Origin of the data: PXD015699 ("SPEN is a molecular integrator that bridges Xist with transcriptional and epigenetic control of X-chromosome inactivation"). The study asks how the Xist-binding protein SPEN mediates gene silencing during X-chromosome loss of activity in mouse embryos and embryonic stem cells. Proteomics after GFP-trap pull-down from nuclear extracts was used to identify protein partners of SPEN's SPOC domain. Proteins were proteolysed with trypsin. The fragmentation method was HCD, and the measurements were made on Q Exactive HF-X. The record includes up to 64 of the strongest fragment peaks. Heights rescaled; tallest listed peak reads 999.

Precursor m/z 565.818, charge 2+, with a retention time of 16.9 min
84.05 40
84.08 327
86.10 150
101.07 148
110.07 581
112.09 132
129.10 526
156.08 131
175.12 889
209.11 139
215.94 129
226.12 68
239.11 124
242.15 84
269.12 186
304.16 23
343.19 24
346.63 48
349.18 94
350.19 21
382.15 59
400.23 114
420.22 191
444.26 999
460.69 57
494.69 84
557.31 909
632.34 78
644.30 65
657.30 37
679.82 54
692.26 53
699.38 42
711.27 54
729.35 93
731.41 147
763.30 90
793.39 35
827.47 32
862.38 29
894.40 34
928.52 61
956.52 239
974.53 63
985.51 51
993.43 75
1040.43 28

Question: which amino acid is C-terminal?
The residue is arginine (R).

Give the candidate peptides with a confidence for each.
#1 KDRVTVQER	0.99

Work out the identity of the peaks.
175.12 y1; 304.16 y2; 632.34 y5; 731.41 y6; 444.26 y7^2+; 400.23 b3; 827.47 b7; 956.52 b8; 985.51 y8-17; 226.12 b2-18; 928.52 a8; 557.31 p-17^2+; 84.05 imm. E-18; 84.08 imm. K-17; 101.07 imm. Q; 112.09 imm. R-17

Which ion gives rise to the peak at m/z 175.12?
m/z 175.12, ion y1, the last residue (R), charge 1+.

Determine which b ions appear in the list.
b3, b7 and b8.